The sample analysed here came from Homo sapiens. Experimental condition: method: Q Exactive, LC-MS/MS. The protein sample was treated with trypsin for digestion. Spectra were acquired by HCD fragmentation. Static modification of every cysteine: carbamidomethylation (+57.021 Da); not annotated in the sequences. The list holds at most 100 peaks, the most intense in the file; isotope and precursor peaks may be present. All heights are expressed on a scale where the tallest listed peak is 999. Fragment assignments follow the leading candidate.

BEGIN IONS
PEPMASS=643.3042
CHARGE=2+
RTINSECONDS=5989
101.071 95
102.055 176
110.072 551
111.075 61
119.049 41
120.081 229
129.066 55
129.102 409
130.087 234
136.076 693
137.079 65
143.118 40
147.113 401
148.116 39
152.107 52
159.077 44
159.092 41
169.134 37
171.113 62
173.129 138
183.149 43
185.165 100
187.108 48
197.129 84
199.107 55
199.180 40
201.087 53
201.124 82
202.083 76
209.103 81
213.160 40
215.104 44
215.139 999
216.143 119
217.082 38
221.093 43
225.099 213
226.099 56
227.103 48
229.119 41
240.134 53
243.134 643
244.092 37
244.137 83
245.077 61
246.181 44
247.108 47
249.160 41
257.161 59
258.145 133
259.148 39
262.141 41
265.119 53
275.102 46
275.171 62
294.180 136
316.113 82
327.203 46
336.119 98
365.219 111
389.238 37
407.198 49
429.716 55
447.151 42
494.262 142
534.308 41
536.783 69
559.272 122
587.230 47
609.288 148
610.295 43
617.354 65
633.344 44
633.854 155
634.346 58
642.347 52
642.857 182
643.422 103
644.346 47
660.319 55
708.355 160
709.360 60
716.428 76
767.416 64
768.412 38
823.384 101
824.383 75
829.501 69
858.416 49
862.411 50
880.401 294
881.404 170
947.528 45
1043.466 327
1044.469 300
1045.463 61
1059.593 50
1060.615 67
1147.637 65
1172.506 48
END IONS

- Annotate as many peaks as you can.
  215.139,a2
136.076,immonium Y
243.134,b2
129.102,y1-18
147.113,y1
1043.466,y9
1044.469,y9 13C
880.401,y8
130.087,y1-17
120.081,immonium F
102.055,immonium E
881.404,y8 13C
708.355,y6
609.288,y5
494.262,y4
294.180,y2
216.143,a2 13C
365.219,y3
823.384,y7
336.119,internal YGN(+0.98)
244.137,b2 13C
316.113,internal DEA
824.383,y7 13C
137.079,immonium Y 13C
245.077,internal DE
1045.463,y9 13C2
709.360,y6 13C
201.087,internal EA
187.108,internal N(+0.98)V-28
1172.506,y10
215.104,internal N(+0.98)V
221.093,internal YG
610.295,y5 13C
148.116,y1 13C
217.082,internal DE-28

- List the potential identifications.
  LEYGN(+0.98)VDEAFK
Match confidence: 99%